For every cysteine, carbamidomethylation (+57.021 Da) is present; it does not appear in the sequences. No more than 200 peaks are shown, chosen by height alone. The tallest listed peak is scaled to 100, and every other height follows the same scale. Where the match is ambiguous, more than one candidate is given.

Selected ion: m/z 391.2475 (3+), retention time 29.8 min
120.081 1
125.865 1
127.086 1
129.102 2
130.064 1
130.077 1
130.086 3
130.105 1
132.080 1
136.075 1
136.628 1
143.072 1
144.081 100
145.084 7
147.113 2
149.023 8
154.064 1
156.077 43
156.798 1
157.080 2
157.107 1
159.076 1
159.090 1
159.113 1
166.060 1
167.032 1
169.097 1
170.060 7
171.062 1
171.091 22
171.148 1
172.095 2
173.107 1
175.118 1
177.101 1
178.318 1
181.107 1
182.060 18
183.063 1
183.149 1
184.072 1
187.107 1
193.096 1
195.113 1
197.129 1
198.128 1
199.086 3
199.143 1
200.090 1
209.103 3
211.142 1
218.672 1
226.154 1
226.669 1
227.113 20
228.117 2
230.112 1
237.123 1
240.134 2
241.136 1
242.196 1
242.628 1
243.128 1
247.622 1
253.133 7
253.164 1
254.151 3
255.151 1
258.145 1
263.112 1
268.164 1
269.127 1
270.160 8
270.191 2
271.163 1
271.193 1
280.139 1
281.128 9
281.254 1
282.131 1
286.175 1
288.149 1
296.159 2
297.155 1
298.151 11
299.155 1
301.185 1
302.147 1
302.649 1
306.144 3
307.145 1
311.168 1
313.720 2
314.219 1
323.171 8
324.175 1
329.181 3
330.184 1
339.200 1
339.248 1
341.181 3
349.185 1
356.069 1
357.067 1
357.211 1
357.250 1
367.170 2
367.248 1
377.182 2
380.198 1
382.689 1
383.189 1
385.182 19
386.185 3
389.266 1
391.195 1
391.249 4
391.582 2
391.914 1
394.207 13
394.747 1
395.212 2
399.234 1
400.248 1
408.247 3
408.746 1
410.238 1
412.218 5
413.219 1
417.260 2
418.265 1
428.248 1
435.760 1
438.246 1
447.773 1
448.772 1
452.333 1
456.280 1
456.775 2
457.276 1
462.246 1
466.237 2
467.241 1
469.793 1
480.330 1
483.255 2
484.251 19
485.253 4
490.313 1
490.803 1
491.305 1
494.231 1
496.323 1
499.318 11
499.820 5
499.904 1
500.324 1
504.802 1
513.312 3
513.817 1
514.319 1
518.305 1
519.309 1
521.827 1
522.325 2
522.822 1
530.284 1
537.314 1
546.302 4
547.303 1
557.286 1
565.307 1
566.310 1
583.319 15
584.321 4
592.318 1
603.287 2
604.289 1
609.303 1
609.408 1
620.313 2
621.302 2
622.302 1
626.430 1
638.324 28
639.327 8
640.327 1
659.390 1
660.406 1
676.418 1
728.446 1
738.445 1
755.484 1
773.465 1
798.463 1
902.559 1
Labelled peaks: 147.113: y1, 357.250: y3, 626.430: y5, 313.720: y5 2+, 270.191: b2, 417.260: b3, 546.302: b4, 659.390: b5, 408.247: b6 2+, 456.775: b7 2+, 513.312: b8 2+, 129.102: y1-H2O, 130.086: y1-NH3, 496.323: y4-NH3, 609.408: y5-NH3, 738.445: y6-NH3, 499.318: y8-H2O 2+, 253.164: b2-NH3, 127.086: b2-NH3 2+, 798.463: b6-NH3, 504.802: b8-NH3 2+, 242.196: a2, 389.266: a3, 518.305: a4, 391.249: p 3+, 120.081: F immonium, 271.193: b2 isotope, 314.219: y5 2+ isotope, 391.582: p 3+ isotope, 391.914: p 3+ 2nd isotope, 408.746: b6 2+ isotope, 418.265: b3 isotope, 457.276: b7 2+ isotope, 499.820: y8-H2O 2+ isotope, 500.324: y8-H2O 2+ 2nd isotope, 513.817: b8 2+ isotope, 514.319: b8 2+ 2nd isotope, 519.309: a4 isotope, 547.303: b4 isotope
Candidate sequences:
* RIFEIRPIK (90%)
Modified residues: none | Chemical formula: C55H94N16O12 | Backbone bonds with an ion: 7 of 8 | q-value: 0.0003 | Stretches of unproven order: R1-I2

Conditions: The digesting enzyme was trypsin. The mass spectrometer used was LTQ Orbitrap Elite, with HCD as the fragmentation method.